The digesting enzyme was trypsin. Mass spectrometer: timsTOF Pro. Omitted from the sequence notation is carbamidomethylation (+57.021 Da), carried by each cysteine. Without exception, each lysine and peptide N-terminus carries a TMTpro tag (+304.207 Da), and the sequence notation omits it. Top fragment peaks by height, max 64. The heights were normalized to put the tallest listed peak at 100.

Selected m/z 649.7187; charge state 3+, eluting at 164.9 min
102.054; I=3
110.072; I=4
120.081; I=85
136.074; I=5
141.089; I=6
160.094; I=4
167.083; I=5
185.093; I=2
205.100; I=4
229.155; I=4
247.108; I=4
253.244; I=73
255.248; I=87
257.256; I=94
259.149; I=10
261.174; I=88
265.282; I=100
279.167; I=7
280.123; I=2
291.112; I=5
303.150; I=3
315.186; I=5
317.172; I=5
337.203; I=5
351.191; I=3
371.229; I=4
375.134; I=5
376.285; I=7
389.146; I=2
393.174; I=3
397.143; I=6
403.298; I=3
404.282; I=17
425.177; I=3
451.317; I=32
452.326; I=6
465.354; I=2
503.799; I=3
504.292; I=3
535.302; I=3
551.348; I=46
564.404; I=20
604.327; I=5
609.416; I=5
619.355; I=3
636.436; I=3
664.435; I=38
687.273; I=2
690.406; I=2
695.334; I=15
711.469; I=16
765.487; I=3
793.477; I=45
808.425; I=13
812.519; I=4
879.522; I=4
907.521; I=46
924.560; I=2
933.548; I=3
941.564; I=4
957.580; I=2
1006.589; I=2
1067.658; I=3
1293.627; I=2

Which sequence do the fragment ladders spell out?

The neutral mass is 1946.134 Da for the 3+ precursor at m/z 649.7187.

Take water plus a proton (19.018) as the start and read the y series from the C-terminus:
y1 451.317: +432.299 = K(+304.21)
y2 564.404: +113.087 = L/I
y3 711.469: +147.065 = F
y4 812.519: +101.050 = T
y5 941.564: +129.045 = E
Final y -> MH+: 1005.58 = an unassigned stretch

b ions, from the N-terminus, starting at a proton (1.007):
b1 404.282: +403.275 = V with the terminal +304.21
b2 551.348: +147.066 = F
b3 664.435: +113.087 = L/I
b4 793.477: +129.042 = E
b5 907.521: +114.044 = N
b6 1006.589: +99.068 = V

Result: VFLENVETFIK, 1946.137 Da (calculated). The masses do not tell L from I, so that choice is not read from the ladders.

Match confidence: 0.99
Marked peaks:
120.081  Imm-F
551.348  b2
907.521  b5
793.477  b4
664.435  b3
451.317  y1
564.404  y2
404.282  b1
711.469  y3
376.285  a1
812.519  y4
941.564  y5
879.522  a5
102.054  Imm-E
765.487  a4
636.436  a3
1006.589  b6